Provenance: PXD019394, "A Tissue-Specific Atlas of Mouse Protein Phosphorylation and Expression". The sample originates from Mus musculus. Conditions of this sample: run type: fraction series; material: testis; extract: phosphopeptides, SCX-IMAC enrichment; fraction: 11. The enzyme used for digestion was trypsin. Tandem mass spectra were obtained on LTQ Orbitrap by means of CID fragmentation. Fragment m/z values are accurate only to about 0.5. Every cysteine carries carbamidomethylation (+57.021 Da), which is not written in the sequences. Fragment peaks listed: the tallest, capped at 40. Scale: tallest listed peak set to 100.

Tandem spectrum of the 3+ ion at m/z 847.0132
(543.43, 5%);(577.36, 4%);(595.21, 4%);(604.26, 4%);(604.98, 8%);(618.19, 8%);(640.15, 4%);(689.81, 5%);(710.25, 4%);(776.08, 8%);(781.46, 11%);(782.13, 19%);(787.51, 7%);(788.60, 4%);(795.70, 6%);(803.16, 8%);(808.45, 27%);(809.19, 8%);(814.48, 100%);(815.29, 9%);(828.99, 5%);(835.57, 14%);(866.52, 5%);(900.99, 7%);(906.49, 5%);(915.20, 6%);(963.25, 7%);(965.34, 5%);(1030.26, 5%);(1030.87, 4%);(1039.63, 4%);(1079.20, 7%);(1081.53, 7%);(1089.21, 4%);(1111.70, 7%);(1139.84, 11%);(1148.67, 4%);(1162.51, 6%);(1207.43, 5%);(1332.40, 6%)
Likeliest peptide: KSS[+79.9663]PKEEVAS[+79.9663]EPEEAAS[+79.9663]PTTPK, 50%; KS[+79.9663]S[+79.9663]PKEEVASEPEEAAS[+79.9663]PTTPK, 15%; KSS[+79.9663]PKEEVAS[+79.9663]EPEEAASPTT[+79.9663]PK, 10%; KS[+79.9663]SPKEEVAS[+79.9663]EPEEAAS[+79.9663]PTTPK, 5%; none of these, 20%
Measured neutral mass: 2538.018 Da
Fragment matches for the first candidate:
y5	543.43
y11++	604.26
b11-H3PO4++	618.19
y6	710.25
y7	781.46
b14-H3PO4++	795.70
precursor-H3PO4+++	814.48
b14-H2O++ or y8-NH3	835.57
b8	965.34
y19++	1079.20
b20-H2O++ or b20-NH3++	1139.84
y20++	1162.51
y11	1207.43
b11	1332.40